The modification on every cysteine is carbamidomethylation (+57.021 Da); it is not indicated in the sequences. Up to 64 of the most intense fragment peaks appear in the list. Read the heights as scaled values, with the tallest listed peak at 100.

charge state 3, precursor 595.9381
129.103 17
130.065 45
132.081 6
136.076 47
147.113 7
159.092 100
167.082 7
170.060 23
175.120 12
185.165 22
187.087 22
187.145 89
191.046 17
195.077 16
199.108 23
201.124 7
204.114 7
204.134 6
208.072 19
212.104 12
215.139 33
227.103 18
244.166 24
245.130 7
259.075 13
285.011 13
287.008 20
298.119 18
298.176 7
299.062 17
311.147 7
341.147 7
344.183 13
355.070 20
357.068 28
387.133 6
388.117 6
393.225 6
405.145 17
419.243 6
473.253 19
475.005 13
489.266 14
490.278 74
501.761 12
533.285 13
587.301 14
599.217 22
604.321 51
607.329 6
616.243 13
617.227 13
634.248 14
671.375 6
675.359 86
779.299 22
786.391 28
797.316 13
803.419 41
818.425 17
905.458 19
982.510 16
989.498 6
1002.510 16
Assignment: QM(+15.99)EQTYWQANPFRA [almost certain, 99%]
PTMs: oxidation on M2 | Formula: C79H112N22O24S | Calculated mass: 1784.7941 Da | Mass error: -0.9 ppm | Intensity explained: 46% | Backbone bonds with an ion: 8 of 13 | From protein: Cartilage oligomeric matrix protein (COMP, P49747) | Residues: 616-629 | Taxon: Homo sapiens | Precursor neutral mass: 1784.792 Da | Termini: one end was not made by the enzyme
Identified fragments: 393.225 (y3) | 490.278 (y4) | 604.321 (y5) | 675.359 (y6) | 803.419 (y7) | 989.498 (y8) | 405.145 (b3) | 634.248 (b5) | 797.316 (b6) | 473.253 (y4-NH3) | 587.301 (y5-NH3) | 786.391 (y7-NH3) | 212.104 (b2-CH4SO) | 259.075 (b2-NH3) | 341.147 (b3-CH4SO) | 387.133 (b3-H2O) | 388.117 (b3-NH3) | 616.243 (b5-H2O) | 617.227 (b5-NH3) | 779.299 (b6-H2O) | 245.130 (int. PF) | 136.076 (immonium Y) | 159.092 (immonium W)

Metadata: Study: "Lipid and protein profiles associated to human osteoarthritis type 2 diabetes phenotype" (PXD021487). Sample source (organism): Homo sapiens. Human articular cartilage from osteoarthritis patients with or without type 2 diabetes was profiled to find protein (and lipid) differences linked to the metabolic osteoarthritis/diabetes phenotype. The proteomic part uses label-free shotgun LC-MS/MS of cartilage digests. Conditions of this sample: material: cartilage; clinical group: osteoarthritis. The sample was digested using trypsin. How were the spectra acquired? On Q Exactive, using HCD.